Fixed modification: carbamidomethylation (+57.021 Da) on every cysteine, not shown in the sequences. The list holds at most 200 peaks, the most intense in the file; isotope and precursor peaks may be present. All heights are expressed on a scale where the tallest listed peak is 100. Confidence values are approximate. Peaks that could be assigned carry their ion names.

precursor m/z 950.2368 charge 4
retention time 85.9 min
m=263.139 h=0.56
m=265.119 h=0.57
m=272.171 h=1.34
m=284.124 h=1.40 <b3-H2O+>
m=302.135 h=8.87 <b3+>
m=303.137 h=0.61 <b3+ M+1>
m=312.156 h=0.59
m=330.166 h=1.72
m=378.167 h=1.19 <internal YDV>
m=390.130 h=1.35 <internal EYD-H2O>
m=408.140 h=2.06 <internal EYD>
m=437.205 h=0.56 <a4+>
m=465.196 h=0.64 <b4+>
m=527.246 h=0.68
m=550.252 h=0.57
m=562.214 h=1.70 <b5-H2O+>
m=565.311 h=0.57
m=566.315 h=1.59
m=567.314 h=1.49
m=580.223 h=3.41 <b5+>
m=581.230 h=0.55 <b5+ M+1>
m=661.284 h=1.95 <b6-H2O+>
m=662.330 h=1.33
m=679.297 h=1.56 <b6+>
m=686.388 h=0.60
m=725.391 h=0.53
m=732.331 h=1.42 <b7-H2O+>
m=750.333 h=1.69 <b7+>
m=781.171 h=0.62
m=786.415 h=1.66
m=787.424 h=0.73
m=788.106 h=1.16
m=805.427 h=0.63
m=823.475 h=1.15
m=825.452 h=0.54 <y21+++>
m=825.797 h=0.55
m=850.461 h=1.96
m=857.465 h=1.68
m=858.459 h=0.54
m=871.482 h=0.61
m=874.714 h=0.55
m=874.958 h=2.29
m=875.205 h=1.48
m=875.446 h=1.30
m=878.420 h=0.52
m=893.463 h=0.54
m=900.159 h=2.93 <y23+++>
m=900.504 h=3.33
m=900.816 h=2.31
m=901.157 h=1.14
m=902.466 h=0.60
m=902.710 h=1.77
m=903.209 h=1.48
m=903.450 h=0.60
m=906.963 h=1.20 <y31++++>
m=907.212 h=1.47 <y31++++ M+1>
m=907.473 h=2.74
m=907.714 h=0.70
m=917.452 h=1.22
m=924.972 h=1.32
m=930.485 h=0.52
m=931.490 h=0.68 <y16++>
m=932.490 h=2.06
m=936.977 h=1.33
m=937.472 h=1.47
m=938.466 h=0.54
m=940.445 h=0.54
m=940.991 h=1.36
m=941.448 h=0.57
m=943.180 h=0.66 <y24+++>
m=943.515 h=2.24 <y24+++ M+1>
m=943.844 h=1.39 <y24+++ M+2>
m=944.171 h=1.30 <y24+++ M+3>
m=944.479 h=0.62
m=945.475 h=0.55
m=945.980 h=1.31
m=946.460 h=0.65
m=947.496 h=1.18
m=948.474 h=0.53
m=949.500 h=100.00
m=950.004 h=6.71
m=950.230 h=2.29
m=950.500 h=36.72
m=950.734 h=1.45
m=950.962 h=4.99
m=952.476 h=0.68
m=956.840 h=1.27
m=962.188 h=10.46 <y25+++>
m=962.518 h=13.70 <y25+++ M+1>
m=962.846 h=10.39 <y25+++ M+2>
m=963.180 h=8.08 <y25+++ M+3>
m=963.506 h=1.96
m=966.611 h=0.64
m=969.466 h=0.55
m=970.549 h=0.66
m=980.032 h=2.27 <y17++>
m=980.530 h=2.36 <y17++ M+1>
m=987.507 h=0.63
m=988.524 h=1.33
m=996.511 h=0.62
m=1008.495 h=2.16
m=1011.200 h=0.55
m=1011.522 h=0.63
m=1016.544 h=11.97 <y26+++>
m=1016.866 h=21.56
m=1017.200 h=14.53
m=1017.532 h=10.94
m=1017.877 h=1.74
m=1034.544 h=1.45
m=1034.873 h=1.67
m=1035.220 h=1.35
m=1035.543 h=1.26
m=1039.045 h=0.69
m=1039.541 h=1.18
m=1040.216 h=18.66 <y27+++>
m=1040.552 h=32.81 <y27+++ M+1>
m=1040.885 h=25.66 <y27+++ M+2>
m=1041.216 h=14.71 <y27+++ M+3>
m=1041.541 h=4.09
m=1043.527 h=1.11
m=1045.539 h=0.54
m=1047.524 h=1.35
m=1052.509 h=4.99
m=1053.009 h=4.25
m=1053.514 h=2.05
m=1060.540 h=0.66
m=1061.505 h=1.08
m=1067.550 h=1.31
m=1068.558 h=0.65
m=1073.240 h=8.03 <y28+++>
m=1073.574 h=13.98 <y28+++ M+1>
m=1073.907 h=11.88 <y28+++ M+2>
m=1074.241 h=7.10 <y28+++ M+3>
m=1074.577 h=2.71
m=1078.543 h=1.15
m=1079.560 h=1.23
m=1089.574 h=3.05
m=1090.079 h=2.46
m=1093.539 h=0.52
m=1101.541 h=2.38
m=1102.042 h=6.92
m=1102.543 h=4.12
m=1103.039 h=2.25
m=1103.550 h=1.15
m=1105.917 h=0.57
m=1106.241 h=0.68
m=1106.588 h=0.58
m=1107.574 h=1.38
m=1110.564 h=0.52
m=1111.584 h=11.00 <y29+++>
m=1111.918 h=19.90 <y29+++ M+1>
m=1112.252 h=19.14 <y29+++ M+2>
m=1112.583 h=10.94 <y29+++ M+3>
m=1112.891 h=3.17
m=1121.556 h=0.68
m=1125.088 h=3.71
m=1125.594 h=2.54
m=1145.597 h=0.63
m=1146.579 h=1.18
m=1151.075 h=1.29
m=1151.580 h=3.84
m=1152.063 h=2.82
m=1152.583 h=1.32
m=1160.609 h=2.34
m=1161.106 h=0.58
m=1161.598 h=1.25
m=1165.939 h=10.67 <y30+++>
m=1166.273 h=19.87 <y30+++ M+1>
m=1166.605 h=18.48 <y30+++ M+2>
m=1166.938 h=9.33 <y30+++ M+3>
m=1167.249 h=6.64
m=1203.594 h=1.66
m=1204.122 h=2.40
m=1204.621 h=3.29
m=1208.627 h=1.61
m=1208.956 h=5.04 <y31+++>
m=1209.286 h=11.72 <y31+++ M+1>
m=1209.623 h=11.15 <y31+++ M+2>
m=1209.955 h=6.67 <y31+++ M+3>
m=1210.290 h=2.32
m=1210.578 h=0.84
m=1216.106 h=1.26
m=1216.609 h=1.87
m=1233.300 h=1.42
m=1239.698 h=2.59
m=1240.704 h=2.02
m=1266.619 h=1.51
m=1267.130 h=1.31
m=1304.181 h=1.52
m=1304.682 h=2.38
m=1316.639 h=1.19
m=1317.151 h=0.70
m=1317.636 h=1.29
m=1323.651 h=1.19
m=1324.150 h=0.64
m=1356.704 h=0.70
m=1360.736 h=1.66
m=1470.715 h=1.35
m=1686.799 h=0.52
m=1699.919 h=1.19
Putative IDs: {"TAEYDVAYGESHLFRVPSYQALLRGVFHQTVSR at M+1": "high, 90%"}
Chemical formula: C172H258N48O50 | Calculated mass: 3795.9121 Da | Matched intensity: 49% | Bond coverage: 12 of 32 | Species: Homo sapiens | Neutral mass: 3796.918 Da (M+1 peak) | Stretches of unproven order: T1-A2, S11-H12, L13-V16, S18-R33

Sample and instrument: The specimen is from Homo sapiens. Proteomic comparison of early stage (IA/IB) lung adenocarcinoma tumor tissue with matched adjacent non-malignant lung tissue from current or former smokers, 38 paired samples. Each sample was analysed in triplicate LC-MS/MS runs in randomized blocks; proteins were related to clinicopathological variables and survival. The sample: material: lung tissue; clinical group: adjacent non-malignant lung tissue; method: nanoLC-MS/MS, Q Exactive Plus, data-dependent, label-free. The enzyme used for digestion was trypsin. Fragmented using HCD.